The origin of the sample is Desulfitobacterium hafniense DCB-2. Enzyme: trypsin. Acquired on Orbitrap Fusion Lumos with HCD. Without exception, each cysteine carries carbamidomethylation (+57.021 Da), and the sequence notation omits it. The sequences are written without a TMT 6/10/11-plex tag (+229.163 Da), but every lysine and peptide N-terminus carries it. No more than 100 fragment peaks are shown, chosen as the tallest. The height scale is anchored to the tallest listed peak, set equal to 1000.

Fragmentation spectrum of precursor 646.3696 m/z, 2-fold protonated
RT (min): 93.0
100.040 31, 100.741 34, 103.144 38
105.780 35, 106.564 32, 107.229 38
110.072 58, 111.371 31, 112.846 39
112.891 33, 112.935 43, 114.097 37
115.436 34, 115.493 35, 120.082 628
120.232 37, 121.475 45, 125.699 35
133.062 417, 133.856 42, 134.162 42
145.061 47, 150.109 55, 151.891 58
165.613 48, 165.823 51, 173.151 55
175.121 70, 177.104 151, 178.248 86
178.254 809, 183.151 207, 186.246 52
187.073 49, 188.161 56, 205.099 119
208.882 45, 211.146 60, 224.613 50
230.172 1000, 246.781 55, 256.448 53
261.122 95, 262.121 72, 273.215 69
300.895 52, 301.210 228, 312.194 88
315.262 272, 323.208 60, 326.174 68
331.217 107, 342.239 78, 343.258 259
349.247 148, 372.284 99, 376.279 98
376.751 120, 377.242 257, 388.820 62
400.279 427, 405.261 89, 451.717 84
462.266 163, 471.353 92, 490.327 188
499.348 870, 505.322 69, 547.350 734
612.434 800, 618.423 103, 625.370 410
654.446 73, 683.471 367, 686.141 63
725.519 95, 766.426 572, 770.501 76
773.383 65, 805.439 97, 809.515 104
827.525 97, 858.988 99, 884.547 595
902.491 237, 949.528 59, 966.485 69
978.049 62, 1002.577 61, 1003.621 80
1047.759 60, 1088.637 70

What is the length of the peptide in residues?
Residues: 12.

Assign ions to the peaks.
imm(F) = 120.082 | y1 = 133.062 | y2-NH3 = 187.073 | tag ion = 230.172 | y3 = 261.122 | internal GGF = 262.121 | a1 = 273.215 | b1 = 301.210 | a2 = 372.284 | b2 = 400.279 | a3 = 471.353 | b3 = 499.348 | b4 = 612.434 | b5 = 683.471 | b6 = 770.501 | b7-H2O = 809.515 | b7 = 827.525 | b8 = 884.547 | b10 = 1088.637

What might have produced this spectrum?
AVVIASGGFGAN (99%)

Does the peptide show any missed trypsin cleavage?
None present.

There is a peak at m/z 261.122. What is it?
m/z 261.122 = y3; the last 3 residues (GAN), charge 1+.